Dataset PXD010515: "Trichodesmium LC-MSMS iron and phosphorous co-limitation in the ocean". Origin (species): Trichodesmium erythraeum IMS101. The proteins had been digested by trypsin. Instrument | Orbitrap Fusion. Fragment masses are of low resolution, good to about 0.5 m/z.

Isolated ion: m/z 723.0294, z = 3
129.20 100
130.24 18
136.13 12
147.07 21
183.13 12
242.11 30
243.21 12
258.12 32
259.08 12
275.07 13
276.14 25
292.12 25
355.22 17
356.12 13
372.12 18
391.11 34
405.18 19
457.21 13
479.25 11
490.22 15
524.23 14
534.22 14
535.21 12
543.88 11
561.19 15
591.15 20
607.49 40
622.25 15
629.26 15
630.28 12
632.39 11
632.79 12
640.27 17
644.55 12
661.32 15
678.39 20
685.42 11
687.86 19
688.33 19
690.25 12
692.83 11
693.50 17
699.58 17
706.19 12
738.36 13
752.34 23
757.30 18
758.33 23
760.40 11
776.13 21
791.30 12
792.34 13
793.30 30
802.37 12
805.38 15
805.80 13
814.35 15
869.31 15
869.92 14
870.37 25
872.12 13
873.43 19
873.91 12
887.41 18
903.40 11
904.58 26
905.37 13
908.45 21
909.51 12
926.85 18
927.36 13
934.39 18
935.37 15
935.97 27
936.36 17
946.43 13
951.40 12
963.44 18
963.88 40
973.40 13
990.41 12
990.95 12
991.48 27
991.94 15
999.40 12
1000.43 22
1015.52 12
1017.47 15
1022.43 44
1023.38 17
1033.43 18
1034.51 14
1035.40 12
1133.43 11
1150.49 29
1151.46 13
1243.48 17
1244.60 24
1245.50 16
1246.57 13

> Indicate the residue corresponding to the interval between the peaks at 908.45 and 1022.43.
Taking the difference yields 113.98, in agreement with asparagine (N), residue mass 114.04.

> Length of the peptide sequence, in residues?
18 residues long.

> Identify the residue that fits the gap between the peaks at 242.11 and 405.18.
A residue mass of 163.06, that of tyrosine (Y), matches the observed gap of 163.07.

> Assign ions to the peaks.
129.20  y1-H2O
136.13  imm(Y)
147.07  y1
242.11  b2
258.12  y2-H2O or b4-H2O^2+
276.14  y2
391.11  y3
405.18  b3
490.22  y4
632.39  y11^2+
687.86  b11^2+ or y12-H2O^2+
758.33  b6-NH3
793.30  y7
887.41  b7-NH3
908.45  y8
909.51  y8 13C
946.43  b16^2+
963.88  y16^2+
1017.47  b8
1022.43  y9
1023.38  y9 13C
1150.49  y10
1151.46  y10 13C

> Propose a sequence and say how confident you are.
IKYQIEEIKNDSSEVDEK, high

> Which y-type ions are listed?
y1, y2, y3, y4, y7, y8, y9, y10, y11 and y16.

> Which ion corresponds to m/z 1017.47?
The m/z 1017.47 peak is b8, meaning the first 8 residues (IKYQIEEI), charge 1+.

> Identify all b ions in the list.
b2, b3, b8 and b16.

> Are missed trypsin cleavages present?
Missed sites: 2, after K2 and K9.